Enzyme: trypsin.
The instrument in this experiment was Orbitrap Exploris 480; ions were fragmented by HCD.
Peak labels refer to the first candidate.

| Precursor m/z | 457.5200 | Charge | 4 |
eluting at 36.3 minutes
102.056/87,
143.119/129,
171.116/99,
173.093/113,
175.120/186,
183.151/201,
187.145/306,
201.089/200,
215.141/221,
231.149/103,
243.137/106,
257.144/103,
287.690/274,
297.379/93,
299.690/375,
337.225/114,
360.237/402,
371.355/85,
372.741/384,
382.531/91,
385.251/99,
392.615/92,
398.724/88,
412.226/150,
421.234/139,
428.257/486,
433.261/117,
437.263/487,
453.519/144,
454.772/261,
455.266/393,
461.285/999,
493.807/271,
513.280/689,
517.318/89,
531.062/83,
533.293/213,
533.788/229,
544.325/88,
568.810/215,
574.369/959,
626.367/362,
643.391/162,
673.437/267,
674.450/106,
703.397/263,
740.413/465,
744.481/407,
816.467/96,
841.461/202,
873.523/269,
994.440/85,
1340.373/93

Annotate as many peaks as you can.
102.056 -> Imm-E | 171.116 -> b3^2+ | 173.093 -> int EA-CO | 175.120 -> y1 | 187.145 -> int TL-CO | 201.089 -> int EA | 215.141 -> int TL | 231.149 -> y4^2+ | 243.137 -> int LE | 257.144 -> b5^2+ | 287.690 -> y5^2+ | 337.225 -> y6^2+ | 360.237 -> y3 | 372.741 -> y7^2+ | 385.251 -> int AVLT | 412.226 -> b8-H2O^2+ | 421.234 -> b8^2+ | 428.257 -> y8-H2O^2+ | 437.263 -> y8^2+ | 461.285 -> y4 | 493.807 -> y9^2+ | 513.280 -> b5 | 533.293 -> b10-H2O^2+ | 533.788 -> b10-NH3^2+ | 544.325 -> y10^2+ | 568.810 -> b11-H2O^2+ | 574.369 -> y5 | 626.367 -> b6 | 673.437 -> y6 | 740.413 -> b7 | 744.481 -> y7 | 841.461 -> b8 | 873.523 -> y8

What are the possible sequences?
{"ALRGDLNTLEAVLTGKR": "99%"}

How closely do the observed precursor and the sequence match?
Theoretical m/z = 457.5166, thus error = +7.4 ppm.